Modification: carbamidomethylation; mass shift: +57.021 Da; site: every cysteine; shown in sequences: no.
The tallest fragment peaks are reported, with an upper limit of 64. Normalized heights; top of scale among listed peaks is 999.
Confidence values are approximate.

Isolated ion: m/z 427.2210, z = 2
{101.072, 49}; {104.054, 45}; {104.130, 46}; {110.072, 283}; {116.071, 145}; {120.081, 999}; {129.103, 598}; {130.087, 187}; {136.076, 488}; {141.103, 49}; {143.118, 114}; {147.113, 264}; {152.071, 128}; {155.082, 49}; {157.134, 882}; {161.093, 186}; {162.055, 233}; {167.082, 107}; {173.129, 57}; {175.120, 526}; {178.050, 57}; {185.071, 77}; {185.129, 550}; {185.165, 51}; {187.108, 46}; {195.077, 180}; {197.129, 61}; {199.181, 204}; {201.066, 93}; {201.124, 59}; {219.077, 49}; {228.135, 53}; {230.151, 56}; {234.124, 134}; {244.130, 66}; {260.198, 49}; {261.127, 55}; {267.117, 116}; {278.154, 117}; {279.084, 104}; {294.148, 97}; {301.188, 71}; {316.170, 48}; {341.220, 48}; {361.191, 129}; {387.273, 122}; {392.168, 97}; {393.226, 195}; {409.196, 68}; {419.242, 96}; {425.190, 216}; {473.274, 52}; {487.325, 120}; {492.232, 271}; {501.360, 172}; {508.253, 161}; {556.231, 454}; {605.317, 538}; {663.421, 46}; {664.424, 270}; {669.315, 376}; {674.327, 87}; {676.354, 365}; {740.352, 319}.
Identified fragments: 147.113 y1 | 278.154 y2 | 425.190 y3 | 556.231 y4 | 669.315 y5 | 740.352 y6 | 185.129 b2 | 129.103 y1-H2O | 130.087 y1-NH3 | 261.127 y2-NH3 | 361.191 y3-CH4SO | 492.232 y4-CH4SO | 605.317 y5-CH4SO | 676.354 y6-CH4SO | 157.134 a2 | 316.170 internal AIM | 392.168 internal IMM[Oxidation] | 104.054 Imm-M
Interpretation: LAIMM[Oxidation]MK
Estimated confidence: 50%
Other candidates: LAIM[Oxidation]MMK 25%; LAIMMM[Oxidation]K 25%
Observed mass: 852.427 Da

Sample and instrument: The material is from Mus musculus. Protease used: trypsin. Spectrometer: Q Exactive HF. Peaks come from MaxQuant's processed lists, in which most multiply charged fragments are given as 1+.